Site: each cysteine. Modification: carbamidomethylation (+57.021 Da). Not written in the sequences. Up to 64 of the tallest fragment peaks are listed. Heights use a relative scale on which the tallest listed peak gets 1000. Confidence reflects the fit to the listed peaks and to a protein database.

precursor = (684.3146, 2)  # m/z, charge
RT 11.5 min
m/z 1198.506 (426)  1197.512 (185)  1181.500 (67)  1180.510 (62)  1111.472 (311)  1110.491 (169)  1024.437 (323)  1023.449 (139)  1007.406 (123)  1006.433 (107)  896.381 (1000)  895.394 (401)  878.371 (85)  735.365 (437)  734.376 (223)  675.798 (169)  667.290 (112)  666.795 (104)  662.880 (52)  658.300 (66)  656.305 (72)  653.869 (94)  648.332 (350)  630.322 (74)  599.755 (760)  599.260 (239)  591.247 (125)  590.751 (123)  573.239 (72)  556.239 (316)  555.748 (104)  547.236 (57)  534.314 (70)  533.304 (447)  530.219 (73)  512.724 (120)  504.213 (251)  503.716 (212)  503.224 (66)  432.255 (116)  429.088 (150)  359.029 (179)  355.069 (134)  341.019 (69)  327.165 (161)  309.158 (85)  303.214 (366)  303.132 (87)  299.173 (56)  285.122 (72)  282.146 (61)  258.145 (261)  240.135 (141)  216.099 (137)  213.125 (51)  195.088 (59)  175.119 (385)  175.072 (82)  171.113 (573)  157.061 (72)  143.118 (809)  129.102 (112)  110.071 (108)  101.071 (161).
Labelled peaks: y1 +R at 175.119, y2 +K at 303.214, y3 +E at 432.255, y4 +T at 533.304, y5 +N[+0.9840] at 648.332, y6 +S at 735.365, y7 +C at 895.394, y8 +Q at 1023.449, y9 +S at 1110.491, y9^2+ at 555.748, y10 +S at 1197.512, y10^2+ at 599.260, b2 +GL at 171.113, b3 +S at 258.145, y5-18 at 630.322, y7-17 at 878.371, y8-17 at 1006.433, y8-18^2+ at 503.224, y8-17^2+ at 503.716, y9-17^2+ at 547.236, y10-17^2+ at 590.751, b3-18 at 240.135, b4-18 at 327.165, a2 at 143.118, precursor-17^2+ at 675.798, int(SS-18) at 157.061, int(SS) at 175.072, int(SQ) at 216.099, int(SSQ-18) at 285.122, int(SSQ) at 303.132, Q immonium at 101.071, y8-17^2+ isotope at 504.213, y10-17^2+ isotope at 591.247
Proposed peptide: GLSSQCSN[+0.9840]TEKR
Confidence: 99%
Modifications: deamidation on N8
Molecular formula: C52H90N18O23S
Error: -0.0 ppm
Explained intensity: 57%
Bonds covered: 10 of 11
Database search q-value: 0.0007
Taxon: Homo sapiens
Precursor neutral mass: 1366.615 Da

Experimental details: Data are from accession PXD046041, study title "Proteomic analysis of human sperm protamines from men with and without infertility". The sample under study is from Homo sapiens. The sample: material: sperm; extract: acid-extracted protamines, gel bands of protamine 1 and 2. Protein cleavage by trypsin. Instrument | Orbitrap Fusion Lumos.